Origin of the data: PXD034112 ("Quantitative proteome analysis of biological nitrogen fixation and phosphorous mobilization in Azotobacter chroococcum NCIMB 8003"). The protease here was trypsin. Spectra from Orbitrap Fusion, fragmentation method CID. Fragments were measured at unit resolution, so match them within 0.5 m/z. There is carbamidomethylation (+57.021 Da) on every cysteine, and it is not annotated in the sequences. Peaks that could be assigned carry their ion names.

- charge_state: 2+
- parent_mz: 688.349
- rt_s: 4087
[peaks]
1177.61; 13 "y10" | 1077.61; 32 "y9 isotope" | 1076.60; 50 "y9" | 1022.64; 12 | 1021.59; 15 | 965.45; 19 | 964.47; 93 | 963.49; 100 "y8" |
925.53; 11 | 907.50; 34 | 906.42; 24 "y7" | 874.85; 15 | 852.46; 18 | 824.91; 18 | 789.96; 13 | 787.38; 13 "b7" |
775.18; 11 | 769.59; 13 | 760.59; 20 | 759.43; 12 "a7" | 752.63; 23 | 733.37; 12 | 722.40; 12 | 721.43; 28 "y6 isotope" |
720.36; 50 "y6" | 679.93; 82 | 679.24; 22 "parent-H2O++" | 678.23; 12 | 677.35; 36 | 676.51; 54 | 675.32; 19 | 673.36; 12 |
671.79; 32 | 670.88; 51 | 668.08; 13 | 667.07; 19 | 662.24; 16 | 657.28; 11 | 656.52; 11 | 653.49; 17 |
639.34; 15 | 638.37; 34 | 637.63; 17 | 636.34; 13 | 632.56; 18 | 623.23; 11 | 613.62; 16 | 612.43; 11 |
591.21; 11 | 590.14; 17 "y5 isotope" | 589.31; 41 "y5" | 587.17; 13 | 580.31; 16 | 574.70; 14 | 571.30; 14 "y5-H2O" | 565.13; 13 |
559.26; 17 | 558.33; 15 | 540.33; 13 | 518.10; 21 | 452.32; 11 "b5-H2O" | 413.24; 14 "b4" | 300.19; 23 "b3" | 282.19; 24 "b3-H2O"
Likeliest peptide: TPTIGWMADLDR
Reliability: very strong, 99%
Modifications: none
Calculated mass: 1374.6602 Da
Share of listed intensity explained: 33%
Backbone bonds with an ion: 6 of 11
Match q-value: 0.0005
Stretches of unproven order: T1-P2, A8-R12